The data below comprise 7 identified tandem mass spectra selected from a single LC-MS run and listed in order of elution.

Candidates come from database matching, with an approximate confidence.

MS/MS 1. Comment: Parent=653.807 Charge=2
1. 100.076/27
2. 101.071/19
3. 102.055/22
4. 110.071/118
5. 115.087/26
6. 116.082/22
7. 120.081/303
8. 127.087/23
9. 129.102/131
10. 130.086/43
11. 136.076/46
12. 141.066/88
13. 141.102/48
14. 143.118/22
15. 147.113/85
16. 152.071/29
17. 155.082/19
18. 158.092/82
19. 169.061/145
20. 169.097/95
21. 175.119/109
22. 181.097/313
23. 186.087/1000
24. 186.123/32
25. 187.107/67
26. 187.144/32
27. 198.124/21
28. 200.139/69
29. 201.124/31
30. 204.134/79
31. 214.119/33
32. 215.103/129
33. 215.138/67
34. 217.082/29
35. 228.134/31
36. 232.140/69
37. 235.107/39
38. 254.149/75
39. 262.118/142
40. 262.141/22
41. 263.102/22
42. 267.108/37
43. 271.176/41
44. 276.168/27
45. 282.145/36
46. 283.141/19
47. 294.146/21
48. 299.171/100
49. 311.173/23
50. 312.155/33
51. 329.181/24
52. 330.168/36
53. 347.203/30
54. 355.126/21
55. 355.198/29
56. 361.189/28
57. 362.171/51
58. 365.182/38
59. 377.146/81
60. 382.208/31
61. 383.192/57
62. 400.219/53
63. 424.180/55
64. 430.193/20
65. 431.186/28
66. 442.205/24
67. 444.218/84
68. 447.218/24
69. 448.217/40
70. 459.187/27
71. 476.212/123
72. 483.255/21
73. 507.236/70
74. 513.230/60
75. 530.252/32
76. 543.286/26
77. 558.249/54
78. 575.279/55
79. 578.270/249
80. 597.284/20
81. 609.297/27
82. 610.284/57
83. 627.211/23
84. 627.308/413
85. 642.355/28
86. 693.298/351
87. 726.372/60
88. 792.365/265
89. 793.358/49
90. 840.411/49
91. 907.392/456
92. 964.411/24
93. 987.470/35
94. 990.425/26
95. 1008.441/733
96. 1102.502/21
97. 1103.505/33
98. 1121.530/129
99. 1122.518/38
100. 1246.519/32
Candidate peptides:
* ANITDVDAC[+57.0215]ATR, 99%
Modifications: carbamidomethylation on C9
Bonds covered: 10 of 11
Source protein: PTS system, glucose-like IIB component (HMP0721_1364, E6MH79)
Residues: 480-491
Species: Pseudoramibacter alactolyticus
Order taken from the database: A1-N2
Ions assigned:
186.09 → b_2
1008.44 → y_9
907.39 → y_8
693.30 → y_6
792.37 → y_7
578.27 → y_5
169.06 → b_2-NH3
1121.53 → y_10
215.10 → DV internal
175.12 → y_1
299.17 → b_3
158.09 → a_2
507.24 → y_4
200.14 → NI-CO internal
215.14 → IT internal
187.11 → DV-CO internal
383.19 → b_4-NH3
400.22 → b_4
271.18 → a_3
330.17 → ITD internal
282.15 → b_3-NH3
312.16 → ITD-H2O internal
1103.51 → y_10-H2O
187.14 → IT-CO internal
228.13 → NI internal
382.21 → b_4-H2O
347.20 → y_3
217.08 → TD internal
276.17 → y_2
990.43 → y_9-H2O
329.18 → NIT internal
311.17 → NIT-H2O internal
597.28 → b_6-NH3

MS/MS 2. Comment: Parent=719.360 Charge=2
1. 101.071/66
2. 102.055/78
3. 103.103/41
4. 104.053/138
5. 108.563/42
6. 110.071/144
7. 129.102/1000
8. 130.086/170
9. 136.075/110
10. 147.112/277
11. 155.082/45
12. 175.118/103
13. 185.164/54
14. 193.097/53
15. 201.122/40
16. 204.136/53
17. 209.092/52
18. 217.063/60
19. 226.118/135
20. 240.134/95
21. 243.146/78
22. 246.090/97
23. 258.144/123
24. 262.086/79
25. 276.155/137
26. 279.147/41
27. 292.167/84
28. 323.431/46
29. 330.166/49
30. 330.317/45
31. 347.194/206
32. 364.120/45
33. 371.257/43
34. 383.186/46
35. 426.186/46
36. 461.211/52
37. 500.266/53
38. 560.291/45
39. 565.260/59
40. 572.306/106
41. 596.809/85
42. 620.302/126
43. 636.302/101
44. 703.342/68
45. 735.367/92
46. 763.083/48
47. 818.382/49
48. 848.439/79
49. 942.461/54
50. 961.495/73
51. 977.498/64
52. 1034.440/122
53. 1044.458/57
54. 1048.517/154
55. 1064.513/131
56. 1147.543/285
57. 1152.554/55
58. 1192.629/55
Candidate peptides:
* MNKSELVAAM[+15.9949]AEK, 99%
Modifications: oxidation on M10
Bonds covered: 10 of 12
Source protein: DNA-binding protein HU (hup, E6MGM2)
Residues: 1-13
Species: Pseudoramibacter alactolyticus
Order taken from the database: M1-N2, A9-M10
Ions assigned:
129.10 → y_1-H2O
147.11 → y_1
347.19 → y_3
130.09 → y_1-NH3
104.05 → M immonium
276.16 → y_2
1064.51 → y_10
258.14 → y_2-H2O
572.31 → y_6-CH4SO
636.30 → y_6
246.09 → b_2
735.37 → y_7
596.81 → y_11++
848.44 → y_8
102.06 → E immonium
703.34 → b_6
977.50 → y_9
565.26 → y_5
1192.63 → y_11
461.21 → b_4
330.17 → y_3-NH3

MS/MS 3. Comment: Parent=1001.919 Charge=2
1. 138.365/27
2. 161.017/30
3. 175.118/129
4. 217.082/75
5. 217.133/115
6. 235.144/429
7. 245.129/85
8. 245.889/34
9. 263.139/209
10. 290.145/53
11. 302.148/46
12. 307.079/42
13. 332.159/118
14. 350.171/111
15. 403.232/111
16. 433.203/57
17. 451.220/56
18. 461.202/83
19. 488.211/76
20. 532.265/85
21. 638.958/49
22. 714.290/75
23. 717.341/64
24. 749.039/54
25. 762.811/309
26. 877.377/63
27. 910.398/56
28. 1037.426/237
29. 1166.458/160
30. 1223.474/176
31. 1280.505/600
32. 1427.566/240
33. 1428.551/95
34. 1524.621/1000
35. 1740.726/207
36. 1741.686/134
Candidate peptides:
* YVSEPFGGEC[+57.0215]C[+57.0215]NAEIDR, 99%
Modifications: carbamidomethylation on C10 and carbamidomethylation on C11
Bonds covered: 14 of 16
Source protein: Glycerol dehydrogenase (HMP0721_1095, E6MGG2)
Residues: 59-75
Species: Pseudoramibacter alactolyticus
Order taken from the database: Y1-V2, N12-A13
Ions assigned:
1524.62 → y_13
1280.51 → y_11
235.14 → a_2
762.81 → y_13++
1427.57 → y_12
1037.43 → y_8
263.14 → b_2
1740.73 → y_15
1223.47 → y_10
1166.46 → y_9
175.12 → y_1
332.16 → b_3-H2O
350.17 → b_3
403.23 → y_3
532.27 → y_4
245.13 → b_2-H2O
461.20 → b_4-H2O
488.21 → PFGGE internal
217.08 → SE internal
714.29 → y_12++
717.34 → y_6
877.38 → y_7
290.15 → y_2
302.15 → PFG internal

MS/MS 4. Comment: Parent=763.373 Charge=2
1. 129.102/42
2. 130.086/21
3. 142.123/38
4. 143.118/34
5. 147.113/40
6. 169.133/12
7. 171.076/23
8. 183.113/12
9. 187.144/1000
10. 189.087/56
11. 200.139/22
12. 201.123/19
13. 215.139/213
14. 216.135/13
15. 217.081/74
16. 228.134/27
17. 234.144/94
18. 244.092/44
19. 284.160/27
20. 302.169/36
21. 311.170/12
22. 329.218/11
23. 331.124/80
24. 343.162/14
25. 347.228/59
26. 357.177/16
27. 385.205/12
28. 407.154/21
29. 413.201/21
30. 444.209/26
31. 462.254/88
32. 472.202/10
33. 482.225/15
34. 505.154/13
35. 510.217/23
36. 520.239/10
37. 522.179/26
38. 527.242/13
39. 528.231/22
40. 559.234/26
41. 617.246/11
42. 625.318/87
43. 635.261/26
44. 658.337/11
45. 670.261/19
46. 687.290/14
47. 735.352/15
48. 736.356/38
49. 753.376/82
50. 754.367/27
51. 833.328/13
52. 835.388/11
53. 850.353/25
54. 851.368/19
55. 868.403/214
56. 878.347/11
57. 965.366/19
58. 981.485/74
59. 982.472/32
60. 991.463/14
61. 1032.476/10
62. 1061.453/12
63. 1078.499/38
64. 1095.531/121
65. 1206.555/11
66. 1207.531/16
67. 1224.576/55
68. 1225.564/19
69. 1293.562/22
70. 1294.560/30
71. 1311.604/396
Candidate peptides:
* TISENLDQYDLSK, 99%
Modifications: none
Bonds covered: 11 of 12
Source protein: 4Fe-4S binding domain protein (HMP0721_1831, E6MIJ6)
Residues: 463-475
Species: Pseudoramibacter alactolyticus
Order taken from the database: T1-I2
Ions assigned:
187.14 → a_2
1311.60 → y_11
868.40 → y_7
215.14 → b_2
1095.53 → y_9
234.14 → y_2
462.25 → y_4
625.32 → y_5
753.38 → y_6
331.12 → SEN internal
981.49 → y_8
217.08 → SE internal
347.23 → y_3
189.09 → SE-CO internal
1224.58 → y_10
244.09 → EN internal
129.10 → y_1-H2O
147.11 → y_1
736.36 → y_6-NH3
1078.50 → y_9-NH3
302.17 → b_3
754.37 → precursor-H2O++
228.13 → NL internal
284.16 → b_3-H2O
444.21 → ISEN internal
522.18 → DQYD internal
528.23 → b_5-NH3
200.14 → NL-CO internal
130.09 → y_1-NH3
413.20 → b_4-H2O
407.15 → DQY internal
201.12 → IS internal
357.18 → ENL internal
343.16 → NLD internal
216.14 → y_2-H2O
527.24 → b_5-H2O
183.11 → IS-H2O internal
329.22 → y_3-H2O
658.34 → b_6
1206.56 → y_10-H2O
472.20 → ENLD internal
520.24 → LDQY internal

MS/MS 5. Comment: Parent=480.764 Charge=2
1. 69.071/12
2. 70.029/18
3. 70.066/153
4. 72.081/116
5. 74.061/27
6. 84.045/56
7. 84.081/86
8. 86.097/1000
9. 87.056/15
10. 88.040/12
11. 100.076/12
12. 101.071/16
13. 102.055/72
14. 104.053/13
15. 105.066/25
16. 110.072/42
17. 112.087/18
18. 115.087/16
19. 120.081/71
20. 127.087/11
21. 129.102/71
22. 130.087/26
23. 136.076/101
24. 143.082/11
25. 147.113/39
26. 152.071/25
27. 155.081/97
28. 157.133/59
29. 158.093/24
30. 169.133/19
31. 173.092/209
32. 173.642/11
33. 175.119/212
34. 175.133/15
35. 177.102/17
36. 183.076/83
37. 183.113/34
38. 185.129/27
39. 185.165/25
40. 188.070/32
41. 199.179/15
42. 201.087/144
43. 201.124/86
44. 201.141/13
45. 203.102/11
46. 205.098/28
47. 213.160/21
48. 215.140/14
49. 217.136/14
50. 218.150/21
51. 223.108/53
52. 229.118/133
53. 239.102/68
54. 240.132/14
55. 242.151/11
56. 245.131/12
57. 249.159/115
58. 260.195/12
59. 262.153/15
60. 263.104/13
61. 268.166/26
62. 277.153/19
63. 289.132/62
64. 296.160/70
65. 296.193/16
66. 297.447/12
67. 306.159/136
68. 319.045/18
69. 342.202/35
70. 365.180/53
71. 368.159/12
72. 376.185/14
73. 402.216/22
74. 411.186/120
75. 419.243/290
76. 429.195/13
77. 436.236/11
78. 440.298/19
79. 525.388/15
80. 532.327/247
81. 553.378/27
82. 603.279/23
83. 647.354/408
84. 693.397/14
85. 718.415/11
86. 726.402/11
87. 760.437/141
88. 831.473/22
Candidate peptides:
* EALDIIMR, 99%
Modifications: none
Bonds covered: 7 of 7
Source protein: Acetate kinase (ackA, E6MEM9)
Residues: 62-69
Species: Pseudoramibacter alactolyticus
Order taken from the database: none
Ions assigned:
86.10 → L/I immonium
647.35 → y_5
419.24 → y_3
532.33 → y_4
175.12 → y_1
173.09 → a_2
201.09 → b_2
760.44 → y_6
306.16 → y_2
229.12 → LD internal
411.19 → b_4-H2O
201.12 → LD-CO internal
183.08 → b_2-H2O
102.06 → a_1
296.16 → b_3-H2O
289.13 → y_2-NH3
157.13 → AL-CO internal
84.05 → E-H2O immonium
342.20 → LDI internal
185.13 → AL internal
158.09 → y_1-NH3
831.47 → y_7
402.22 → y_3-NH3
112.09 → R-NH3 immonium
217.14 → IM-CO internal
429.20 → b_4
104.05 → M immonium
88.04 → D immonium
245.13 → IM internal

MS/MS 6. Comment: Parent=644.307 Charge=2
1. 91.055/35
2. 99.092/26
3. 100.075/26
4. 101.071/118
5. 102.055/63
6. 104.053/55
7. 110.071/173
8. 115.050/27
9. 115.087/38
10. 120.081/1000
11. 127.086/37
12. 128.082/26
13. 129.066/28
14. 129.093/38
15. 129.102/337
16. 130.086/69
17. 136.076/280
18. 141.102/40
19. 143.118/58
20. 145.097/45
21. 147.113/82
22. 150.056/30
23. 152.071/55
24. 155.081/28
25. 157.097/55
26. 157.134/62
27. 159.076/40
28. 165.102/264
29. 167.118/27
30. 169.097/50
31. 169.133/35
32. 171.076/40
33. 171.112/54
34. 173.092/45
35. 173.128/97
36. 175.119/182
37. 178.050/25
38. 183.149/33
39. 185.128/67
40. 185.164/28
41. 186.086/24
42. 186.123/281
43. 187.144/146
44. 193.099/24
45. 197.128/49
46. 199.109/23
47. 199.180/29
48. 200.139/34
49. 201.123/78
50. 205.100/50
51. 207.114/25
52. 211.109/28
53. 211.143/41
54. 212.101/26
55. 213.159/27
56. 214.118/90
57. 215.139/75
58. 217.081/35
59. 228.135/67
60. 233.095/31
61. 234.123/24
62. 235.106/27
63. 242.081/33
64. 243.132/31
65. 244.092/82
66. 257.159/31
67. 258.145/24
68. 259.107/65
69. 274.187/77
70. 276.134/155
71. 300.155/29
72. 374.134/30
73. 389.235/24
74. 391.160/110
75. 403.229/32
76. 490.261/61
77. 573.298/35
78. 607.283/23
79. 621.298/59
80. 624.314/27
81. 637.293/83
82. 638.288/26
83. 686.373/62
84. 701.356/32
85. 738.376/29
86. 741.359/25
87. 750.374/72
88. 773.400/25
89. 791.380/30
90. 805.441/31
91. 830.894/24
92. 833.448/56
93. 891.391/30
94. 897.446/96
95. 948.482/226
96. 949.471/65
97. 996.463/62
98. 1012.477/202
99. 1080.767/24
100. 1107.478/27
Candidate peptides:
* FQDFIM[+15.9949]SEVR, 99%
Modifications: oxidation on M6
Bonds covered: 8 of 9
Source protein: Pyruvate:ferredoxin oxidoreductase (nifJ, E6MEU9)
Residues: 1131-1140
Species: Pseudoramibacter alactolyticus
Order taken from the database: F1-Q2
Ions assigned:
120.08 → F immonium
948.48 → y_8-CH4SO
1012.48 → y_8
175.12 → y_1
276.13 → b_2
101.07 → Q immonium
391.16 → b_3
897.45 → y_7
637.29 → y_5
274.19 → y_2
750.37 → y_6
259.11 → b_2-NH3
102.06 → E immonium
490.26 → y_4
833.45 → y_7-CH4SO
104.05 → M immonium
573.30 → y_5-CH4SO
403.23 → y_3
257.16 → y_2-NH3
374.13 → b_3-NH3

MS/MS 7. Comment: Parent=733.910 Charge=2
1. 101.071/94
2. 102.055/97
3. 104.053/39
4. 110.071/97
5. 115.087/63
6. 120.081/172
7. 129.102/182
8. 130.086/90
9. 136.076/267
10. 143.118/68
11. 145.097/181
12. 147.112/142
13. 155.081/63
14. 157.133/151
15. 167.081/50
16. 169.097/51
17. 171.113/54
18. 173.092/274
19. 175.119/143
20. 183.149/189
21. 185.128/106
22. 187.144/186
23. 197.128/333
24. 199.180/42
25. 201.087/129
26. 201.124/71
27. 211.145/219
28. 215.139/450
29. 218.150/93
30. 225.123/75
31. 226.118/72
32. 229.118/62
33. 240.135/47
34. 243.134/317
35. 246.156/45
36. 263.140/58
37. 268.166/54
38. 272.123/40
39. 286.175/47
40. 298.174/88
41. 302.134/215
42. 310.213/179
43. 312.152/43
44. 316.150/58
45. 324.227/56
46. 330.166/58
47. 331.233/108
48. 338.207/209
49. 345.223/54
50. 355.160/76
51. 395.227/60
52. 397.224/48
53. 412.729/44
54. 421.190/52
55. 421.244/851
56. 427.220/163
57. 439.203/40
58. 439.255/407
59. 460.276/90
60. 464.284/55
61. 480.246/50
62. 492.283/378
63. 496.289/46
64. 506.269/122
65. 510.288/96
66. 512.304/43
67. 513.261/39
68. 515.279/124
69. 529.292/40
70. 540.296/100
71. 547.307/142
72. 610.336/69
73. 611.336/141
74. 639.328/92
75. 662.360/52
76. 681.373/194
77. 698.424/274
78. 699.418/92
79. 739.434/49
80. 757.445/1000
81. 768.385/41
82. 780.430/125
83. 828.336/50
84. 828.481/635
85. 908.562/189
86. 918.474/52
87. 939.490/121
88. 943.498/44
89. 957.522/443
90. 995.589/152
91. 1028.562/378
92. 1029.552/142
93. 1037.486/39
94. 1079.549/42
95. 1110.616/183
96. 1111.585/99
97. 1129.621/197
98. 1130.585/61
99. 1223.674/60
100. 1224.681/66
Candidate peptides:
* [-17.0265]-QIITAEAPLSELAK, 99%
Modifications: cyclisation to pyroglutamate on the N-terminus
Bonds covered: 11 of 13
Source protein: Elongation factor G (fusA, E6MJ20)
Residues: 637-650
Species: Pseudoramibacter alactolyticus
Order taken from the database: Q1-I2, P8-L9
Ions assigned:
757.45 → y_7
421.24 → b_4-H2O
828.48 → y_8
215.14 → IT internal
957.52 → y_9
439.26 → b_4
492.28 → b_5-H2O
1028.56 → y_10
197.13 → a_2
243.13 → EL internal
173.09 → TA internal
211.15 → PL internal
302.13 → TAE internal
338.21 → b_3
183.15 → PL-CO internal
187.14 → IT-CO internal
129.10 → y_1-H2O
145.10 → TA-CO internal
310.21 → a_3
427.22 → PLSE internal
157.13 → LA-CO internal
547.31 → y_5
147.11 → y_1
611.34 → a_6
201.09 → AE internal
506.27 → y_10-NH3++
331.23 → y_3
185.13 → LA internal
102.06 → E immonium
510.29 → b_5
101.07 → Q immonium
218.15 → y_2
639.33 → b_6
460.28 → y_4
130.09 → y_1-NH3
298.17 → PLS internal
225.12 → b_2
201.12 → y_2-NH3
1224.68 → y_12-H2O
155.08 → TA-H2O internal
330.17 → LSE internal
268.17 → ITA-H2O internal
169.10 → AP internal
739.43 → y_7-H2O
286.18 → ITA internal
312.15 → LSE-H2O internal
529.29 → y_5-H2O
272.12 → AEA internal

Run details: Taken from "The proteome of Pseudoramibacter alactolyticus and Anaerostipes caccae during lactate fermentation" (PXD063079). Organisms in this study: Anaerostipes caccae and Pseudoramibacter alactolyticus. The sample: material: cells; time: mid-exponential phase. Cleavage enzyme: trypsin. The spectra come from Q Exactive, and fragmentation was by HCD.